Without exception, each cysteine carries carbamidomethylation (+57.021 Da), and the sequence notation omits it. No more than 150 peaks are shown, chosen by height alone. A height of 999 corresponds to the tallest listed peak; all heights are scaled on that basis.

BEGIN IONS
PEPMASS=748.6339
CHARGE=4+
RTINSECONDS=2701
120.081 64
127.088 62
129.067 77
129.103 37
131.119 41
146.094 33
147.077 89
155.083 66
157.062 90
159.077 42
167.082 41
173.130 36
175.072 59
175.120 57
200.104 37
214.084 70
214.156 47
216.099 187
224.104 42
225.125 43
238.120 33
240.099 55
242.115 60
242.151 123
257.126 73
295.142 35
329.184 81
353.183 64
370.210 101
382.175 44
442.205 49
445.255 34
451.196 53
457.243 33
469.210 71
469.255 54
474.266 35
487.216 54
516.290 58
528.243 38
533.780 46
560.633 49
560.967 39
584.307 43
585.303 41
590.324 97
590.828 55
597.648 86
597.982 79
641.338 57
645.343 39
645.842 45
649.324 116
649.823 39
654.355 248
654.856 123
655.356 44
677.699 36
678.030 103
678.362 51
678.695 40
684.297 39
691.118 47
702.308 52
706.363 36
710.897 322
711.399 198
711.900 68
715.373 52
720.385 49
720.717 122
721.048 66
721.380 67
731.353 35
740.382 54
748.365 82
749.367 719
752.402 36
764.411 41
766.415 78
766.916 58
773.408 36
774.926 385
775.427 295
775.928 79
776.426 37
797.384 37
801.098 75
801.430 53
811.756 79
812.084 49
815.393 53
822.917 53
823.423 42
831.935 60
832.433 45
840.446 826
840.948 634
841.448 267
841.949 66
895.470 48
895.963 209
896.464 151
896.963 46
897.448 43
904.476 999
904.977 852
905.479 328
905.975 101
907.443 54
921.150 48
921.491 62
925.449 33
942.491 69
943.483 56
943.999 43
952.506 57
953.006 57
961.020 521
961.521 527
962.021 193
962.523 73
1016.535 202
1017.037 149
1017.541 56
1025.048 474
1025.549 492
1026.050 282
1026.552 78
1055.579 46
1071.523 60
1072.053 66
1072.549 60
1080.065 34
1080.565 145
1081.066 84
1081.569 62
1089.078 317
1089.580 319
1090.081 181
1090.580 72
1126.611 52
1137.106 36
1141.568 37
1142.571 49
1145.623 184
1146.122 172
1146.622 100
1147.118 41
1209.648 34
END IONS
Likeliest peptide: SSGPSASQLQQLQMQLQLERQHAQAAR (secure)
Calculated mass: 2990.5104 Da | Intensity explained: 77% | Cleavages seen: 17 of 26 | Measured neutral mass: 2990.506 Da | Specificity: one end was not made by the enzyme | Stretches of unproven order: G3-A6, E19-H22, Q24-A26
Annotated peaks:
* 175.120 = y1
* 445.255 = y4
* 516.290 = y5
* 533.780 = y9++
* 590.324 = y10++
* 654.355 = y11++
* 710.897 = y12++
* 474.266 = y12+++
* 774.926 = y13++
* 840.446 = y14++
* 560.633 = y14+++
* 904.476 = y15++
* 961.020 = y16++
* 1025.048 = y17++
* 1089.078 = y18++
* 1145.623 = y19++
* 1209.648 = y20++
* 175.072 = b2
* 487.216 = b6
* 702.308 = b8
* 815.393 = b9
* 645.343 = y11-H2O++
* 645.842 = y11-NH3++
* 766.415 = y13-NH3++
* 831.935 = y14-NH3++
* 895.470 = y15-H2O++
* 895.963 = y15-NH3++
* 952.506 = y16-NH3++
* 1016.535 = y17-NH3++
* 1080.065 = y18-H2O++
* 1080.565 = y18-NH3++
* 1137.106 = y19-NH3++
* 157.062 = b2-H2O
* 214.084 = b3-H2O
* 469.210 = b6-H2O
* 684.297 = b8-H2O
* 797.384 = b9-H2O
* 925.449 = b10-H2O
* 147.077 = a2
* 127.088 = internal GP-CO
* 155.083 = internal GP
* 159.077 = internal SA
* 200.104 = internal AQ
* 214.156 = internal QL-CO
* 216.099 = internal SQ
* 224.104 = internal SGP-H2O
* 242.115 = internal SGP
* 242.151 = internal QL
* 257.126 = internal QQ
* 329.184 = internal SQL
* 370.210 = internal QLQ
* 457.243 = internal SQLQ
* 584.307 = internal PSASQL
* 560.967 = y14+++ M+1
* 590.828 = y10++ M+1
* 654.856 = y11++ M+1
* 655.356 = y11++ M+2
* 711.399 = y12++ M+1
* 711.900 = y12++ M+2
* 766.916 = y13-NH3++ M+1
* 775.427 = y13++ M+1
* 775.928 = y13++ M+2
* 776.426 = y13++ M+3
* 832.433 = y14-NH3++ M+1
* 840.948 = y14++ M+1
* 841.448 = y14++ M+2
* 841.949 = y14++ M+3
* 896.464 = y15-NH3++ M+1
* 896.963 = y15-NH3++ M+2
* 904.977 = y15++ M+1
* 905.479 = y15++ M+2
* 905.975 = y15++ M+3
* 953.006 = y16-NH3++ M+1
* 961.521 = y16++ M+1
* 962.021 = y16++ M+2
* 962.523 = y16++ M+3
* 1017.037 = y17-NH3++ M+1
* 1017.541 = y17-NH3++ M+2
* 1025.549 = y17++ M+1
* 1026.050 = y17++ M+2
* 1026.552 = y17++ M+3
* 1081.066 = y18-NH3++ M+1
* 1081.569 = y18-NH3++ M+2
* 1089.580 = y18++ M+1
* 1090.081 = y18++ M+2
* 1090.580 = y18++ M+3
* 1146.122 = y19++ M+1
* 1146.622 = y19++ M+2
* 1147.118 = y19++ M+3

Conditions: Proteolytic enzyme: trypsin. Instrument and fragmentation method: Orbitrap Exploris 480, HCD.